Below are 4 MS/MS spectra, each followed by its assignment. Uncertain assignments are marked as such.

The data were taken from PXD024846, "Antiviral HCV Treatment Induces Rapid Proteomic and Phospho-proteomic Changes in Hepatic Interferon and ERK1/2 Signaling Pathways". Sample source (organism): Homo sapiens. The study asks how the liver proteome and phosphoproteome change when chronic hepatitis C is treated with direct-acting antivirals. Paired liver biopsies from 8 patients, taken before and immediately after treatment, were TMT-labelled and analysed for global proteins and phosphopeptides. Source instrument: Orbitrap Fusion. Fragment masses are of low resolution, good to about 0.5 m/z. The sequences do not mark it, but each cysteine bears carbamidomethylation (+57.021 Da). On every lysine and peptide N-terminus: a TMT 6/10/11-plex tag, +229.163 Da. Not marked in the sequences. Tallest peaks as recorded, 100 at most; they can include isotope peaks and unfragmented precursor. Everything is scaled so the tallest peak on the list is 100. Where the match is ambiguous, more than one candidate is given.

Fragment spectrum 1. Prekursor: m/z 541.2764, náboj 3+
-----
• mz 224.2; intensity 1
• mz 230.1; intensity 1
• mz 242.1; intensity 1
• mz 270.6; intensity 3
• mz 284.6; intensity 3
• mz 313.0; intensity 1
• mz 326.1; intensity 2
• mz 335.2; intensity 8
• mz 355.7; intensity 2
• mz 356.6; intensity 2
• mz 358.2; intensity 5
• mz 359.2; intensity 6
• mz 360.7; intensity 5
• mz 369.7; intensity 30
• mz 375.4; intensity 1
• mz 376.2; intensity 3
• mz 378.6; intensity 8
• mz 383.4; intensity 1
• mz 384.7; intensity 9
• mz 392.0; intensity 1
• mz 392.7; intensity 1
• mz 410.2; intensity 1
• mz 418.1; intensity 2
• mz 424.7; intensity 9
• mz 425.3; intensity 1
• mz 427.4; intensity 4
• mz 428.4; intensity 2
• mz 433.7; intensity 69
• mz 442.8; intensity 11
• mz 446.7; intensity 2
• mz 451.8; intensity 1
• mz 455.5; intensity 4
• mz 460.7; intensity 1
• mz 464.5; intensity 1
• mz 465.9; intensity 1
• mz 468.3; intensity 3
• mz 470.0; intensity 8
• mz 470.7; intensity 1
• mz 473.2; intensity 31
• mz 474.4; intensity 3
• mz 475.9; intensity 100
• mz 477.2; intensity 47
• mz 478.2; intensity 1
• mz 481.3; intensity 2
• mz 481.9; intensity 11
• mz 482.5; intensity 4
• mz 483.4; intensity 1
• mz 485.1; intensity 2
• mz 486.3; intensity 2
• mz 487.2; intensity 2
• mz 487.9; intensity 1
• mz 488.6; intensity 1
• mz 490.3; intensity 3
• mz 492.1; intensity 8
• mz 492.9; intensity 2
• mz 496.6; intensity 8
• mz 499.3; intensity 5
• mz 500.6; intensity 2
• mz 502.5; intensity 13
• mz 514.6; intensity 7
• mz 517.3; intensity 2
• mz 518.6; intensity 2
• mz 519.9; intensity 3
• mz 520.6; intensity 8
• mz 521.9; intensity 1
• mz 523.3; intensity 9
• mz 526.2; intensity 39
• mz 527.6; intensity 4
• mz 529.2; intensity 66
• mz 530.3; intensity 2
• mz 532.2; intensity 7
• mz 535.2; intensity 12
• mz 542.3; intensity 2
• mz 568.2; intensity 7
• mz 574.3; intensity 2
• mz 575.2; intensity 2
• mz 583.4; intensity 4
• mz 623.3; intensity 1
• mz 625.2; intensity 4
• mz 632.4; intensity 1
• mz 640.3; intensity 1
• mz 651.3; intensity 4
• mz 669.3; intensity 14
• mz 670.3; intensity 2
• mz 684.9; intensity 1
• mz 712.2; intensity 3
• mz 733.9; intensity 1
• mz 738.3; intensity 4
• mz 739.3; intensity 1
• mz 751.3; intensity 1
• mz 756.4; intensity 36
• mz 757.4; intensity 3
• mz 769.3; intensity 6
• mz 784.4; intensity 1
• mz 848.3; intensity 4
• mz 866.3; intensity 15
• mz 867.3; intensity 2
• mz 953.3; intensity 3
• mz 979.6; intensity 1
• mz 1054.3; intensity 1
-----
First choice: QPLTSPGSVS(+79.97)PSR
P(correct): 0.95
Peak labels: 335.2 b(4)++, 358.2 b(1), 359.2 y(3), 378.6 b(5)++, 384.7 y(8)-H3PO4++, 424.7 y(8)-H2O++, 433.7 y(8)++, 477.2 y(9)++, 499.3 b(8)++, 526.2 y(4), 527.6 y(10)++, 583.4 b(10)-H3PO4++, 625.2 y(5), 669.3 b(4), 670.3 b(4) 13C, 712.2 y(6), 756.4 b(5), 757.4 b(5) 13C, 769.3 y(7), 848.3 y(8)-H2O, 866.3 y(8), 867.3 y(8) 13C, 953.3 y(9)

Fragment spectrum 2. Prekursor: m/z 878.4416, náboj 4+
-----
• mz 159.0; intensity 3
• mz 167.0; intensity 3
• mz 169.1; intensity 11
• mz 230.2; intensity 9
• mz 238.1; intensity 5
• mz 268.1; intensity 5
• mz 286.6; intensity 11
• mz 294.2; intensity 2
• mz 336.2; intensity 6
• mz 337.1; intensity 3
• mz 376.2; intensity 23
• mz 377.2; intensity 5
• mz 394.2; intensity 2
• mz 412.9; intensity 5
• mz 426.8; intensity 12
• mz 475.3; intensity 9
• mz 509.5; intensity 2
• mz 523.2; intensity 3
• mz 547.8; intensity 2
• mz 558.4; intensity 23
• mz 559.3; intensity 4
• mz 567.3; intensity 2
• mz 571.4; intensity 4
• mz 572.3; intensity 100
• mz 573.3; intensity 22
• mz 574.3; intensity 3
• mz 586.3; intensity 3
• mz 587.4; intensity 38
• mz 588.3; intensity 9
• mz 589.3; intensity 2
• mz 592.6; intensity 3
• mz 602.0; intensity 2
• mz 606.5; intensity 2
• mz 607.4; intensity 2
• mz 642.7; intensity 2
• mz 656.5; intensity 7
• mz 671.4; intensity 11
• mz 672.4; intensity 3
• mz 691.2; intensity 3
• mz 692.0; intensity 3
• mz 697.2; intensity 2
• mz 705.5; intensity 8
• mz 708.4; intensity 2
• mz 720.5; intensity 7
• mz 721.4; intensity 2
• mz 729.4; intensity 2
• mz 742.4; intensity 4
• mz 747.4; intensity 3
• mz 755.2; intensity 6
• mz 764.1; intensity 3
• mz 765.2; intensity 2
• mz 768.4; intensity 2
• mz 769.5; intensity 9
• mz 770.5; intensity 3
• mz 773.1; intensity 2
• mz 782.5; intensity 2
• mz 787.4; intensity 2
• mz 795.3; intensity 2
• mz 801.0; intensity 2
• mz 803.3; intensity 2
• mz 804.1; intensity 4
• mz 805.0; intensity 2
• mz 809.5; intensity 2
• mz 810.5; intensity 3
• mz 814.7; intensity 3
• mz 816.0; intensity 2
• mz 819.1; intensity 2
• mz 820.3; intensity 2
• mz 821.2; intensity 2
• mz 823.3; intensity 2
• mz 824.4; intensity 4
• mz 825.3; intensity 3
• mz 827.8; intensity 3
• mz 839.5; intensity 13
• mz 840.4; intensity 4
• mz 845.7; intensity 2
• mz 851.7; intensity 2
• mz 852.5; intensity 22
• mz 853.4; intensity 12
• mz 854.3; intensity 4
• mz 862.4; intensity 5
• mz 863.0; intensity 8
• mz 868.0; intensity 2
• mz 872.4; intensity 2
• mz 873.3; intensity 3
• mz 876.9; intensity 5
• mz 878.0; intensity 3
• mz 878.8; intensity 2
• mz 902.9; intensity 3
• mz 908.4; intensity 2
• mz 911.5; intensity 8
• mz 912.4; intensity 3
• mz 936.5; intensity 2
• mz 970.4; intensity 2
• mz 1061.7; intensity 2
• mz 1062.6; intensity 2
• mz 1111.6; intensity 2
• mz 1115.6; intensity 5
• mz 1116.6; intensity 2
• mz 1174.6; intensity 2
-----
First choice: KPPAPPS(+79.97)PVQSQS(+79.97)PSTNWS(+79.97)PAVPVK
P(correct): 0.50
Other contenders: KPPAPPS(+79.97)PVQS(+79.97)QSPSTNWS(+79.97)PAVPVK (confidence 0.30); KPPAPPS(+79.97)PVQSQSPS(+79.97)TNWS(+79.97)PAVPVK (confidence 0.10)
Localization is not certain.
Peak labels (best match): 159.0 immonium W, 286.6 y(3)++, 376.2 y(1), 377.2 y(1) 13C, 426.8 b(4)++, 475.3 y(2) or b(5)++, 558.4 b(7)-H3PO4++, 572.3 y(3), 573.3 y(3) 13C, 587.4 b(1), 588.3 b(1) 13C, 671.4 y(4), 672.4 y(4) 13C, 705.5 b(9)++, 742.4 y(5), 769.5 b(10)++, 839.5 y(6), 840.4 y(6) 13C, 852.5 b(4), 853.4 b(4) 13C, 908.4 y(7)-H3PO4, 911.5 b(13)-H3PO4++, 1115.6 b(7)-H3PO4, 1116.6 b(7)-H3PO4 13C

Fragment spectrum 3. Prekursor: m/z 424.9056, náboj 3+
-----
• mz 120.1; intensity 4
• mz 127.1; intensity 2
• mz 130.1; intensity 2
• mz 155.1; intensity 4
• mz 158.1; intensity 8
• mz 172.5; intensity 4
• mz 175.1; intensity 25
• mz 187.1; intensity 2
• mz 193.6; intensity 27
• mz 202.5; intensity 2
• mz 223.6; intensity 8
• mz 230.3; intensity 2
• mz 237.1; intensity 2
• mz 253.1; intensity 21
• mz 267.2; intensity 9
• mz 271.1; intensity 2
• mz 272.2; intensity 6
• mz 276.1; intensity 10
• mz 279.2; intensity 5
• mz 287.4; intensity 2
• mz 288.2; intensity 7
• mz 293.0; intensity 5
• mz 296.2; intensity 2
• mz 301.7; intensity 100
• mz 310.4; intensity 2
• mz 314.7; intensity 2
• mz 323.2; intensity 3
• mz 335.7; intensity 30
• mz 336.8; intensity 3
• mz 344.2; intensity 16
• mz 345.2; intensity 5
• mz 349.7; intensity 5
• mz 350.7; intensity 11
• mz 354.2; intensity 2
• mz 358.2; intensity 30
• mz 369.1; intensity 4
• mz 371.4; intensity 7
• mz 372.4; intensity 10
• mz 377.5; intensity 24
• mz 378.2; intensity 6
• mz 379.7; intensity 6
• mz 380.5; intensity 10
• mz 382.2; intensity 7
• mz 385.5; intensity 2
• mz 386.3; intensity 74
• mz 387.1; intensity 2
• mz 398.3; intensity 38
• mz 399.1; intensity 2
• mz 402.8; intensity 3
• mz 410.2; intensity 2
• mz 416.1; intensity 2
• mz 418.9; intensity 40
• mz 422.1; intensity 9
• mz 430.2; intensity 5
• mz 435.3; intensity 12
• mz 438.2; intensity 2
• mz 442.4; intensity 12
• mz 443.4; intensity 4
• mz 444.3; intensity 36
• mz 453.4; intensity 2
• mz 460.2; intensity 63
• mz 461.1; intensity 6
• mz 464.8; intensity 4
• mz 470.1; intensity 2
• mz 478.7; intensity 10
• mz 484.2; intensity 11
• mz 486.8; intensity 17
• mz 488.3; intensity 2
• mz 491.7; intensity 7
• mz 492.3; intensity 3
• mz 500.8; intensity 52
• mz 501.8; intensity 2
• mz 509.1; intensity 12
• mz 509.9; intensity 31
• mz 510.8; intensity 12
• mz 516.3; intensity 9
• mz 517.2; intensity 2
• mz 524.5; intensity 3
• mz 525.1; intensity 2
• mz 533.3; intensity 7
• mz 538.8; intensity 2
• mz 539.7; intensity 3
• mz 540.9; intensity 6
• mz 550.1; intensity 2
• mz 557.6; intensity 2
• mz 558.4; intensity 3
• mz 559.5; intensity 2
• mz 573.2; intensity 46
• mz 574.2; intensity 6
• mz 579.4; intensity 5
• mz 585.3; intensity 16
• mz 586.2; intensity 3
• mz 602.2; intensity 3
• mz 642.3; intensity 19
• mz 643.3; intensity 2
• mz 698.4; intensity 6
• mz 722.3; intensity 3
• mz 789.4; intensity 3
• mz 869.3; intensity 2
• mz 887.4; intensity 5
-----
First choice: RFS(+79.97)IATLR
P(correct): 0.99
Peak labels: 120.1 immonium F, 175.1 y(1), 193.6 b(1)++, 267.2 b(2)++, 288.2 y(2), 301.7 b(3)-H3PO4++, 350.7 b(3)++, 358.2 a(1) or b(4)-H3PO4++, 386.3 b(1), 387.1 b(1) 13C, 398.3 b(4)-H2O++, 418.9 precursor-H2O+++, 435.3 y(7)-H2O++, 444.3 y(7)++ or b(6)-H3PO4++, 460.2 y(4), 461.1 y(4) 13C, 484.2 b(6)-H2O++, 500.8 b(7)-H3PO4++, 516.3 b(2)-NH3, 517.2 b(2)-NH3 13C, 533.3 b(2), 573.2 y(5), 574.2 y(5) 13C, 602.2 b(3)-H3PO4, 642.3 y(6)-H3PO4, 643.3 y(6)-H3PO4 13C, 789.4 y(7)-H3PO4

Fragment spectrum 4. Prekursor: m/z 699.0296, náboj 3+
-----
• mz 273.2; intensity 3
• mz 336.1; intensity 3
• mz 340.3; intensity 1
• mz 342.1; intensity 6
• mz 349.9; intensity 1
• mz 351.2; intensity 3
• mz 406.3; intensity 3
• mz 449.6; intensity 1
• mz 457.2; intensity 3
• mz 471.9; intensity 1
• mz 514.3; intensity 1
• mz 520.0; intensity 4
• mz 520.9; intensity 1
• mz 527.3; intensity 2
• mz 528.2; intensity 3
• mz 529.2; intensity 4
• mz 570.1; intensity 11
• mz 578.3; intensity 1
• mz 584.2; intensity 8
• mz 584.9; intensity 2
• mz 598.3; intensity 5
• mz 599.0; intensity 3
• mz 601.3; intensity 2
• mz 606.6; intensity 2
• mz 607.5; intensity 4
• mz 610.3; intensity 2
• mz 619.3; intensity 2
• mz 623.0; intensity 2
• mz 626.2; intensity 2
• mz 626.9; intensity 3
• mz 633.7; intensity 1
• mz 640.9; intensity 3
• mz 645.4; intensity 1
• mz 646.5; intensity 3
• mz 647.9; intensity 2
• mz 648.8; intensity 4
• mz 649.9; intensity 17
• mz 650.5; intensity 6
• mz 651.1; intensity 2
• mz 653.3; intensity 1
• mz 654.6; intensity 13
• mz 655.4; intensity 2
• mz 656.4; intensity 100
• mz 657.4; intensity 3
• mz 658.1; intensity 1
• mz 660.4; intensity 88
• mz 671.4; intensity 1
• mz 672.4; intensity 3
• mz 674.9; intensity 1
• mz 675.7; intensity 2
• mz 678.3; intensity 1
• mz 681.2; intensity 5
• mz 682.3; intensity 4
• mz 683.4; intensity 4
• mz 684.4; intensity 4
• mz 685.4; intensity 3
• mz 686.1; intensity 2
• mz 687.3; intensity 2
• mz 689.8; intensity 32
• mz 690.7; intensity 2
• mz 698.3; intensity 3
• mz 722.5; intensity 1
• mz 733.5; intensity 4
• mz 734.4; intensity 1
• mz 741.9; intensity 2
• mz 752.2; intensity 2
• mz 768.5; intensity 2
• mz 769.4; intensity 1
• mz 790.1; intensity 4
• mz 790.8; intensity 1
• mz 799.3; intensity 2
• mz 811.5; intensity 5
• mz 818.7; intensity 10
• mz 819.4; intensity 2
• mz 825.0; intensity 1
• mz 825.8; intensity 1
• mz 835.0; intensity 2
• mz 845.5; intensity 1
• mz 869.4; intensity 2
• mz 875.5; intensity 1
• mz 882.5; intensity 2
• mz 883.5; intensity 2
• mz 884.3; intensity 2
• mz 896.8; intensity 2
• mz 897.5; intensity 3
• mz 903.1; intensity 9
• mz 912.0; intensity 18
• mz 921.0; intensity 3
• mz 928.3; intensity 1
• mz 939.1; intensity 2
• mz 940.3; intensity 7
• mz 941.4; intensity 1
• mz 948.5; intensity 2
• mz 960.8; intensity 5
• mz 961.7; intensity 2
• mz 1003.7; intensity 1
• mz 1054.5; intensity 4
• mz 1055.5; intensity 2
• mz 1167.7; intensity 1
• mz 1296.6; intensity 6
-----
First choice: VQIQLENLES(+79.97)SVRDR
P(correct): 0.65
Other contenders: VQIQLENLESS(+79.97)VRDR (confidence 0.35)
Localization is not certain.
Peak labels (best match): 351.2 y(6)-H3PO4++, 457.2 b(2), 527.3 y(4)-H2O, 529.2 y(9)-H3PO4++, 648.8 b(9)++, 811.5 b(5), 835.0 y(14)-H3PO4++, 903.1 b(13)++, 912.0 b(14)-H3PO4++, 1054.5 b(7), 1055.5 b(7) 13C, 1296.6 b(9)